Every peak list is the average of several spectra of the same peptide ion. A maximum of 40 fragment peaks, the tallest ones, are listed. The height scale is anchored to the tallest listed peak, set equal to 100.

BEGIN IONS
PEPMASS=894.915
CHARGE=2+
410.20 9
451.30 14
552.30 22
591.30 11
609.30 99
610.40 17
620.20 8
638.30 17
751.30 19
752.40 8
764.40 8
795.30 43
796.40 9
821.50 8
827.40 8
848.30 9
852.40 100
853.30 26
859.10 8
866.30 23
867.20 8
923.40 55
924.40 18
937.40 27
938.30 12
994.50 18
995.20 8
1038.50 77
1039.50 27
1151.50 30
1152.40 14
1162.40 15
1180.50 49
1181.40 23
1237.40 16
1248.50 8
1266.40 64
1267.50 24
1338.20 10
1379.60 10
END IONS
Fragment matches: 451.30 is y3+ +FER, 552.30 is y4+ +T, 609.30 is y5+ +G, 795.30 is y6+ +W, 852.40 is y7+ +G, 923.40 is y8+ +A, 1038.50 is y9+ +D, 1151.50 is y10+ +L, 1266.40 is y11+ +D, 1379.60 is y12+ +I, 821.50 is y14++ +DF, 410.20 is b3+ +FDF, 638.30 is b5+ +ID, 751.30 is b6+ +L, 866.30 is b7+ +D, 937.40 is b8+ +A, 994.50 is b9+ +G, 1180.50 is b10+ +W, 1237.40 is b11+ +G, 591.30 is y5-H2O+, 1248.50 is y11-H2O+, 620.20 is b5-H2O+, 848.30 is b7-H2O+, 1162.40 is b10-H2O+, 610.40 is y5+ isotope, 752.40 is b6+ isotope, 796.40 is y6+ isotope, 853.30 is y7+ isotope, 867.20 is b7+ isotope, 924.40 is y8+ isotope, 938.30 is b8+ isotope, 1039.50 is y9+ isotope, 1152.40 is y10+ isotope, 1181.40 is b10+ isotope, 1267.50 is y11+ isotope
Best match: FDFIDLDAGWGTFER (99%)
PTMs: none
Explained intensity: 96%
Bonds covered: 11 of 14
Taxon: Schizosaccharomyces pombe
Residues whose order the peaks leave open: D2-F3, F13-R15

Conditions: The sample derives from Schizosaccharomyces pombe. Fragmented by CID. Fragment m/z values are accurate only to about 0.5.